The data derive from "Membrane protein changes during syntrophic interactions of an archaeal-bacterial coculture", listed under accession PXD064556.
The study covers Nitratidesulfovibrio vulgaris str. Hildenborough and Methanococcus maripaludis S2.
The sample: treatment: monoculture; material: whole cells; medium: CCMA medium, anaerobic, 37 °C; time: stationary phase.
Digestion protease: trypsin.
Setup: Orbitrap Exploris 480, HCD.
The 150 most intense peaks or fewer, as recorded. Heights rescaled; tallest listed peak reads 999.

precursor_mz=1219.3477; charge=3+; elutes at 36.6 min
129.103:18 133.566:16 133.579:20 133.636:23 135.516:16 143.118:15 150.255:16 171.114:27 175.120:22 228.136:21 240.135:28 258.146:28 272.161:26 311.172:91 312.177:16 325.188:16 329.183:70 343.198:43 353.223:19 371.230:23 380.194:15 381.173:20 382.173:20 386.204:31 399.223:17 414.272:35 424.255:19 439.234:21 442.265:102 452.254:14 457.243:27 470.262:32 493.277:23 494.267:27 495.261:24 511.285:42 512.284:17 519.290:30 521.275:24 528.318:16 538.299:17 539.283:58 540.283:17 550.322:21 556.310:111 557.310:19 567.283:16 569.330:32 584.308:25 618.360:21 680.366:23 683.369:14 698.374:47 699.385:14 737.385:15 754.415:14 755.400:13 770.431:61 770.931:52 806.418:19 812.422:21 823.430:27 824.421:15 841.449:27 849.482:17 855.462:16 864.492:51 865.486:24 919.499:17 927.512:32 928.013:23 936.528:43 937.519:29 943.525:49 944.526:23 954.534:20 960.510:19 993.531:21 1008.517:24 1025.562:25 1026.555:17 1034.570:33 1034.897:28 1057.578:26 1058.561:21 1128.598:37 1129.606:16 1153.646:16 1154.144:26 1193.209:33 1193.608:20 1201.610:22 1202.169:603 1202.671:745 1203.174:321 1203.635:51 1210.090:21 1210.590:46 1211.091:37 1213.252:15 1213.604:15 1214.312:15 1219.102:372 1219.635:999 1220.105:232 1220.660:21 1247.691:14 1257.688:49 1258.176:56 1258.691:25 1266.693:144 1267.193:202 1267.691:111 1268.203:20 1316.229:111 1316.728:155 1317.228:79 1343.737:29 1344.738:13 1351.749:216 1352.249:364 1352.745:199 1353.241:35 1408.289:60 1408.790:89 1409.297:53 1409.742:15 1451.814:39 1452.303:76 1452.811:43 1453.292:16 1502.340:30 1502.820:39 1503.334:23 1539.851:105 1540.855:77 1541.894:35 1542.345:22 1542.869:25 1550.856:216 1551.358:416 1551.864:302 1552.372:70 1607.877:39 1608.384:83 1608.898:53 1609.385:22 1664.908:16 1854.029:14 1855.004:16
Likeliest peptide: AVSALNPTSIAVEPPELIGSGIPVSKANPEVVSGTVR (confidence 90%)
Chemical formula: C161H271N43O53; Protein: Triosephosphate isomerase (tpiA, Q6LZE2)
Interpreted peaks: a2 143.118 | b2 171.114 | y1 175.120 | internal LN 228.136 | b3-H2O 240.135 | b3 258.146 | internal SAL 272.161 | b4-H2O 311.172 | b4-H2O isotope 312.177 | internal LNP 325.188 | b4 329.183 | internal VVSG 343.198 | internal VSAL 371.230 | internal SALN 386.204 | internal PTSI 399.223 | a5 414.272 | b5-H2O 424.255 | b5 442.265 | internal PTSIA 470.262 | y5 519.290 | a6 528.318 | b6-H2O 538.299 | b6-NH3 539.283 | b6-NH3 isotope 540.283 | internal PPELI 550.322 | b6 556.310 | b6 isotope 557.310 | internal PTSIAV 569.330 | y6 618.360 | b8-NH3 737.385 | b8 754.415 | y15^2 770.431 | y15^2 isotope 770.931 | b9-H2O 823.430 | b9-NH3 824.421 | b9 841.449 | y19^2 927.512 | y19^2 isotope 928.013 | b10-H2O 936.528 | y9 943.525 | y9 isotope 944.526 | b10 954.534 | b11 1025.562 | y10 1057.578 | y11 1128.598 | y11 isotope 1129.606 | y23^2 1153.646 | y23^2 isotope 1154.144 | y24^2 1202.169 | y24^2 isotope 1202.671 | y24^2 2nd isotope 1203.174 | y25-H2O^2 1257.688 | y25^2 1266.693 | y25^2 isotope 1267.193 | y25^2 2nd isotope 1267.691 | y25^2 3rd isotope 1268.203 | y26^2 1316.229 | y26^2 isotope 1316.728 | y26^2 2nd isotope 1317.228 | y13 1343.737 | y13 isotope 1344.738 | y27^2 1351.749 | y27^2 isotope 1352.249 | y27^2 2nd isotope 1352.745 | y27^2 3rd isotope 1353.241 | y28^2 1408.289 | y28^2 isotope 1408.790 | y28^2 2nd isotope 1409.297 | y29^2 1451.814 | y29^2 isotope 1452.303 | y29^2 2nd isotope 1452.811 | y30^2 1502.340 | y15 1539.851 | y15 isotope 1540.855 | y31-NH3^2 1542.345 | y31^2 1550.856 | y31^2 isotope 1551.358 | y31^2 2nd isotope 1551.864 | y31^2 3rd isotope 1552.372 | y32^2 1607.877 | y32^2 isotope 1608.384 | y32^2 2nd isotope 1608.898 | y19 1854.029